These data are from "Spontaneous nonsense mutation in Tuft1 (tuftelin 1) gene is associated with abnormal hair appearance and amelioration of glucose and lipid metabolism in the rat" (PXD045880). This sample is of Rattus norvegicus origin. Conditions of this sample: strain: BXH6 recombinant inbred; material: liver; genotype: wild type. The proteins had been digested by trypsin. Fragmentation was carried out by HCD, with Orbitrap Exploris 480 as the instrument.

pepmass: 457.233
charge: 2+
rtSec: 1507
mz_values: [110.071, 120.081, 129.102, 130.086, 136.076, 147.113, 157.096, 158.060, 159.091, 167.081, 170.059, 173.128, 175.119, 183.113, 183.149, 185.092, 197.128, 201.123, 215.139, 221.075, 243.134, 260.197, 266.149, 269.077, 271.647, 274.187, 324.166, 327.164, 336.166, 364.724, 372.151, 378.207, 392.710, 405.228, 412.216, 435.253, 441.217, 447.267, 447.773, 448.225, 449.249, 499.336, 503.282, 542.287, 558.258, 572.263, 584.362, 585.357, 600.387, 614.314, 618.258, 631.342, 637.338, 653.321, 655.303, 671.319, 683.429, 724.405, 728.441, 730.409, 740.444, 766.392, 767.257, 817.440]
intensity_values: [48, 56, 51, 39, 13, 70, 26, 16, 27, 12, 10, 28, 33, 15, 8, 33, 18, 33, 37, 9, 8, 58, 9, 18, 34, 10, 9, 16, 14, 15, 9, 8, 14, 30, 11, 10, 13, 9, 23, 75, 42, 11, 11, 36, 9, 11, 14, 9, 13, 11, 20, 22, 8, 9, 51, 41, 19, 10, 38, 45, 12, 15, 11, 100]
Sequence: ELEHMVR
Confidence in the match: confident
Could also be: nothing close
Formula: C38H64N12O12S
Monoisotopic mass: 912.4487 Da
Cleavages seen: 6 of 6
Precursor neutral mass: 912.451 Da
Assigned peaks:
ion	m/z
precursor-H2O++	448.225
imm. H	110.071
a2	215.139
y4	542.287
y4++	271.647
y1	175.119
y3	405.228
y5-H2O++	327.164
y5++	336.166
y6++	392.710
y2	274.187
y5-H2O	653.321
b2	243.134